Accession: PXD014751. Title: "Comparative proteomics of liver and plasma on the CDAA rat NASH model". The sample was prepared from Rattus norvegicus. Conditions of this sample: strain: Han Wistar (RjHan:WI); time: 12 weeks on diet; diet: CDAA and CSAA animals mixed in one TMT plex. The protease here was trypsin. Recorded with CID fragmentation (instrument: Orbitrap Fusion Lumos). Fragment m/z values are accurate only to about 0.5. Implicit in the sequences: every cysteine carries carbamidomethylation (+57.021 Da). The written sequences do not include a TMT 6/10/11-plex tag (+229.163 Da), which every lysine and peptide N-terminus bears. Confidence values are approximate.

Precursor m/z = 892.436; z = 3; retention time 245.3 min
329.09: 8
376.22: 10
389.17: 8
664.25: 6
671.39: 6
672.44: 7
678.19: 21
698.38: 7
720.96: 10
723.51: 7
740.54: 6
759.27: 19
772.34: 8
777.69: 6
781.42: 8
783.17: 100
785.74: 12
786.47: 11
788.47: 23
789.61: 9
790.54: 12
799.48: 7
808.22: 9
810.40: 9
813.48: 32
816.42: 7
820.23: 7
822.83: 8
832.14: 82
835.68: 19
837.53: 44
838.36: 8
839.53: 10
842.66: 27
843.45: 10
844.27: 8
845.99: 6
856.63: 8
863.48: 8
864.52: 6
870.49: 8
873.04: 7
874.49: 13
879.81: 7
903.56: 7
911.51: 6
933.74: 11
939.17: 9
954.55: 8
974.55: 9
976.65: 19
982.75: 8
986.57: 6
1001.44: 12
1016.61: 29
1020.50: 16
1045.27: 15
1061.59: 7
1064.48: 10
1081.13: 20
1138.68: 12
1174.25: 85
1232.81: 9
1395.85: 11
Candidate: MFFDALYDEDVVKEDAFY - 0.70
Precursor neutral mass: 2674.286 Da
What each peak is:
329.09: 8 (y2)
376.22: 10 (none)
389.17: 8 (none)
664.25: 6 (none)
671.39: 6 (none)
672.44: 7 (b9-H2O++)
678.19: 21 (none)
698.38: 7 (none)
720.96: 10 (none)
723.51: 7 (none)
740.54: 6 (none)
759.27: 19 (none)
772.34: 8 (none)
777.69: 6 (none)
781.42: 8 (none)
783.17: 100 (none)
785.74: 12 (none)
786.47: 11 (none)
788.47: 23 (b11++)
789.61: 9 (none)
790.54: 12 (none)
799.48: 7 (none)
808.22: 9 (none)
810.40: 9 (none)
813.48: 32 (a5)
816.42: 7 (none)
820.23: 7 (none)
822.83: 8 (none)
832.14: 82 (none)
835.68: 19 (none)
837.53: 44 (b12++)
838.36: 8 (none)
839.53: 10 (none)
842.66: 27 (none)
843.45: 10 (none)
844.27: 8 (none)
845.99: 6 (none)
856.63: 8 (none)
863.48: 8 (none)
864.52: 6 (none)
870.49: 8 (none)
873.04: 7 (none)
874.49: 13 (none)
879.81: 7 (none)
903.56: 7 (none)
911.51: 6 (none)
933.74: 11 (none)
939.17: 9 (none)
954.55: 8 (b6)
974.55: 9 (none)
976.65: 19 (none)
982.75: 8 (none)
986.57: 6 (none)
1001.44: 12 (y6)
1016.61: 29 (b13++)
1020.50: 16 (none)
1045.27: 15 (none)
1061.59: 7 (none)
1064.48: 10 (none)
1081.13: 20 (b14++)
1138.68: 12 (b15++)
1174.25: 85 (b16++)
1232.81: 9 (b8)
1395.85: 11 (none)